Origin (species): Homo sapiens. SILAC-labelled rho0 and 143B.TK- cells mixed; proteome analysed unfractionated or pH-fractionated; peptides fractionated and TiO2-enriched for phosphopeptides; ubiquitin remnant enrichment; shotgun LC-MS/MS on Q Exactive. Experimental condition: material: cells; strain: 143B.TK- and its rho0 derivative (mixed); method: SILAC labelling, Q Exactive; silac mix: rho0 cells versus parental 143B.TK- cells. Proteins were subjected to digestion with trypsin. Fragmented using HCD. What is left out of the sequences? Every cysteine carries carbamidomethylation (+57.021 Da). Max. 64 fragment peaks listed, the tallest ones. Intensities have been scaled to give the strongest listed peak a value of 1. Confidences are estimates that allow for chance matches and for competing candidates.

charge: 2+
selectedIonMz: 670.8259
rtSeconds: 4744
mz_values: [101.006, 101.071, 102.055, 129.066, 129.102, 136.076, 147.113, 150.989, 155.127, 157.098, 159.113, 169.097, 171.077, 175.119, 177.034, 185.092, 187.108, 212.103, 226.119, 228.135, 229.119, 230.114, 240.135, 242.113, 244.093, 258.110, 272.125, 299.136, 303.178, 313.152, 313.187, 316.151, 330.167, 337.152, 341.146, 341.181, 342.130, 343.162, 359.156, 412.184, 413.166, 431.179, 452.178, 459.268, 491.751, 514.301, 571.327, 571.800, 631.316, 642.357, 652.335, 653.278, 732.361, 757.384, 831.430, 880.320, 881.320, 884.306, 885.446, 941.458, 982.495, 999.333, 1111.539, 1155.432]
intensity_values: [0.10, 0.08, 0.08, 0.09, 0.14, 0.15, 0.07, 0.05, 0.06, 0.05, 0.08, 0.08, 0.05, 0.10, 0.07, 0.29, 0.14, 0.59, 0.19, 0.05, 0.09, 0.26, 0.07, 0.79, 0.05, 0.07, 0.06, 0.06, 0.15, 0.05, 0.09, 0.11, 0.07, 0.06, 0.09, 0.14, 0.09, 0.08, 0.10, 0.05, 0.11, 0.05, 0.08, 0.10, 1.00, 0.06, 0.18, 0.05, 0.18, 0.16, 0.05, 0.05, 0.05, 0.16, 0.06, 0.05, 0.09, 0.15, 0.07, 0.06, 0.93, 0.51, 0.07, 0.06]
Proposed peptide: [+43.0058]-SVEPQDAGPLER
Conf.: 0.99
Modifications: carbamylation on the N-terminus
Formula: C55H89N17O22
Explained intensity: 45%
Protein's organism: Homo sapiens
Residues whose order the peaks leave open: S1-V2, A7-G8, P9-E11
Identified fragments: 101.071 is immonium Q | 102.055 is immonium E | 129.066 is int AG | 175.119 is y1 | 212.103 is b2-H2O | 226.119 is int PQ | 229.119 is int VE | 230.114 is b2 | 244.093 is int QD | 341.146 is b3-H2O | 359.156 is b3 | 412.184 is int PQDA | 491.751 is y9(2+) | 514.301 is y4 | 642.357 is y6 | 757.384 is y7 | 885.446 is y8 | 982.495 is y9 | 1111.539 is y10